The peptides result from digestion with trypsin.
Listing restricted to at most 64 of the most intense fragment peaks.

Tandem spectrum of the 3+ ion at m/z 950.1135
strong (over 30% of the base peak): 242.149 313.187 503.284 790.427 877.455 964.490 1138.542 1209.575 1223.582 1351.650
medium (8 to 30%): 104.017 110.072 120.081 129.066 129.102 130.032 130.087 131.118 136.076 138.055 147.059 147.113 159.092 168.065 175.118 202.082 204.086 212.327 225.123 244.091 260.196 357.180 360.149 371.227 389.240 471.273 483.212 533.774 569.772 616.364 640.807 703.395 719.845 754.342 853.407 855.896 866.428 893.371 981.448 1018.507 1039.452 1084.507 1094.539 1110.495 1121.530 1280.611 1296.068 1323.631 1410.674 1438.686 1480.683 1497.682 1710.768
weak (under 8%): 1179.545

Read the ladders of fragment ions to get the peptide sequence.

A neutral mass of 2847.319 Da follows from the precursor at m/z 950.1135 with charge 3+.

The y ladder begins at 19.018 (water plus a proton) and is read from the C-terminus:
y1 147.113: +128.095 = K
y2 260.196: +113.083 = L/I
y3 389.240: +129.044 = E
y4 503.284: +114.044 = N
y5 616.364: +113.080 = L/I
y6 703.395: +87.031 = S
y7 790.427: +87.032 = S
y8 877.455: +87.028 = S
y9 964.490: +87.035 = S
y? 1138.542: +174.052 = maybe S + S
y? 1209.575: +71.033 = A
y? 1323.631: +114.056 = N
y? 1410.674: +87.043 = S
The last y ion falls 1437.65 short of MH+, which corresponds to a gap (residues unknown)

b series, read from the N-terminus, starting from a proton (1.007):
b2 242.149: +241.142 = a gap consistent with L/I + Q
b3 313.187: +71.038 = A
b? 866.428: +553.241 = a gap (residues unknown)
b? 981.448: +115.020 = D
b? 1094.539: +113.091 = L/I
b? 1223.582: +129.043 = E
b? 1280.611: +57.029 = G
b? 1351.650: +71.039 = A
b? 1438.686: +87.036 = S

From these steps alone: [241.142 Da]A[553.241 Da]DLEGASSNA[174.052 Da]SSSSLNELK. Leu and Ile weigh the same, so both are written L.

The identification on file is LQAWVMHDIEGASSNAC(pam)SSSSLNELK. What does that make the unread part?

LQ accounts for the 241.142 gap (calc. 241.143).
WVMH accounts for the 553.241 gap (calc. 553.247).
C(pam) accounts for the 174.052 gap (calc. 174.046).
Peptide mass: 2847.317 Da (calculated).

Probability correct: 90%
Identified fragments:
* 110.072 = imm H
* 129.066 = GA internal
* 129.102 = y1-18
* 130.087 = y1-17
* 147.113 = y1
* 159.092 = imm W
* 202.082 = SN internal
* 225.123 = b2-17
* 242.149 = b2
* 244.091 = NE internal
* 260.196 = y2
* 313.187 = b3
* 360.149 = ASSN internal
* 371.227 = y3-18
* 389.240 = y3
* 503.284 = y4
* 569.772 = y10^2+
* 616.364 = y5
* 640.807 = b11^2+
* 703.395 = y6
* 719.845 = b13^2+
* 754.342 = b14-18^2+
* 790.427 = y7
* 855.896 = b16^2+
* 866.428 = b7
* 877.455 = y8
* 964.490 = y9
* 981.448 = b8
* 1094.539 = b9
* 1121.530 = y10-17
* 1138.542 = y10
* 1209.575 = y11
* 1223.582 = b10
* 1280.611 = b11
* 1323.631 = y12
* 1351.650 = b12
* 1410.674 = y13
* 1438.686 = b13
* 1480.683 = y14-17
* 1497.682 = y14
* 1710.768 = b16